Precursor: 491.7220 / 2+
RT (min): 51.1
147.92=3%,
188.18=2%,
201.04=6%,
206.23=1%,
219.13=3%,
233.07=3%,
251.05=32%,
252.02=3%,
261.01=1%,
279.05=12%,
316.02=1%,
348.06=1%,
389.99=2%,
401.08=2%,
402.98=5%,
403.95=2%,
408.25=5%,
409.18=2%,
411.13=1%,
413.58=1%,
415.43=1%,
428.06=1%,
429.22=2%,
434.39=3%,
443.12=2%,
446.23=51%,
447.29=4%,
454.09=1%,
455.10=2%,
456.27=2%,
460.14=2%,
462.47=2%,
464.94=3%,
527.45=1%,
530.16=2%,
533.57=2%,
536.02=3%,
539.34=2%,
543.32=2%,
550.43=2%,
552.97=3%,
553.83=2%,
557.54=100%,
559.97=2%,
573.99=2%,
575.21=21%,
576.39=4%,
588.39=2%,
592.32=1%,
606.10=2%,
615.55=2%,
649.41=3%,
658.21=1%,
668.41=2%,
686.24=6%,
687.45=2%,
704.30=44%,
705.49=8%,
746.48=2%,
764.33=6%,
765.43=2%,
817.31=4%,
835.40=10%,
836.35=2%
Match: DYEKIDAE
Posterior probability: 99%
PTMs: none; Elemental formula: C42H63N9O18; Theoretical neutral mass: 981.4291 Da; Precursor mass error: +0.3 ppm; Share of listed intensity explained: 43%; Bond coverage: 6 of 7; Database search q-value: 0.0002; Source protein: Aconitase-ribosomal protein bL21m fusion protein (aco2, Q9P7D4); Residues: 724-731; Species: Schizosaccharomyces pombe; Observed mass: 981.429 Da; Stretches of unproven order: K4-I5
Assigned peaks:
* 147.92 = y1
* 201.04 = y2-H2O
* 219.13 = y2
* 251.05 = a2
* 279.05 = b2
* 389.99 = b3-H2O
* 408.25 = b3
* 409.18 = b3 M+1
* 429.22 = y4-H2O
* 434.39 = y7²⁺
* 575.21 = y5
* 576.39 = y5 M+1
* 649.41 = b5
* 686.24 = y6-H2O
* 704.30 = y6
* 705.49 = y6 M+1
* 764.33 = b6
* 765.43 = b6 M+1
* 817.31 = b7-H2O
* 835.40 = b7
* 836.35 = b7 M+1

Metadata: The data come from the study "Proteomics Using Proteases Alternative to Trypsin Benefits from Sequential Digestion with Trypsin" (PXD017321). Species: Schizosaccharomyces pombe OY26. Sample details: strain: oy26; material: whole cell lysate; extract: in-gel digest with AspN. The enzyme used for digestion was Asp-N. Instrument = LTQ Orbitrap Elite; fragmentation = CID. Fragment masses are of low resolution, good to about 0.5 m/z.